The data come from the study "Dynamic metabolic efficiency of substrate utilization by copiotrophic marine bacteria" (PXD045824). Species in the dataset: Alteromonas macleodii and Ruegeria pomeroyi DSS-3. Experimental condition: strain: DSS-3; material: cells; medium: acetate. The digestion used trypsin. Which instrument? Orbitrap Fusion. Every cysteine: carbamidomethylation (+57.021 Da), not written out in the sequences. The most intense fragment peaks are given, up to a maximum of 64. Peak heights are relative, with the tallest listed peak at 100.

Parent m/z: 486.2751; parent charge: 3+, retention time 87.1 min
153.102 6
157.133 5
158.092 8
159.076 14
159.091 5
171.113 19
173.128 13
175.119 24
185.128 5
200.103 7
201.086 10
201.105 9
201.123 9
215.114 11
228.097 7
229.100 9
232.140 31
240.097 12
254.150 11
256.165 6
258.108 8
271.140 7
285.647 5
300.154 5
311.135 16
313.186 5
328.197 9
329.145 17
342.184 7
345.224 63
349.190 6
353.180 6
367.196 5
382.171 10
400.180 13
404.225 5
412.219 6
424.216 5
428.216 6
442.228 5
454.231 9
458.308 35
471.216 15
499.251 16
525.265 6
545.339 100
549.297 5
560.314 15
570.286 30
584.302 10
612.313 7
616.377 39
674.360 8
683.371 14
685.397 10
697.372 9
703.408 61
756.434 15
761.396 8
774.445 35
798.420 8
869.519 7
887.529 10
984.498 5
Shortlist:
1. VAEQAALASASLIGR (99%)
PTMs: none
Calculated mass: 1455.8045 Da
Precursor mass error: -0.7 ppm
Bond coverage: 13 of 14
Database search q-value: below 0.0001
From protein: Fructose-1,6-bisphosphatase (glpX, Q5LSN4)
Residues: 16-30
Protein's organism: Ruegeria pomeroyi
Precursor neutral mass: 1455.803 Da
Peak identities: 153.10 is b2-H2O, 157.13 is AL-CO internal, 158.09 is y1-NH3, 159.08 is AS internal, 171.11 is b2, 173.13 is SL-CO internal, 175.12 is y1, 185.13 is AL internal, 200.10 is QA internal, 201.09 is AE internal, 201.12 is SL internal, 215.11 is y2-NH3, 232.14 is y2, 240.10 is EQ-H2O internal, 256.17 is AAL internal, 258.11 is EQ internal, 271.14 is QAA internal, 300.15 is b3, 311.14 is AEQ-H2O internal, 328.20 is y3-NH3, 329.15 is AEQ internal, 345.22 is y3, 400.18 is AEQA internal, 428.22 is b4, 458.31 is y4, 499.25 is b5, 545.34 is y5, 570.29 is b6, 616.38 is y6, 683.37 is b7, 685.40 is y7-H2O, 703.41 is y7, 756.43 is y8-H2O, 774.45 is y8, 869.52 is y9-H2O, 887.53 is y9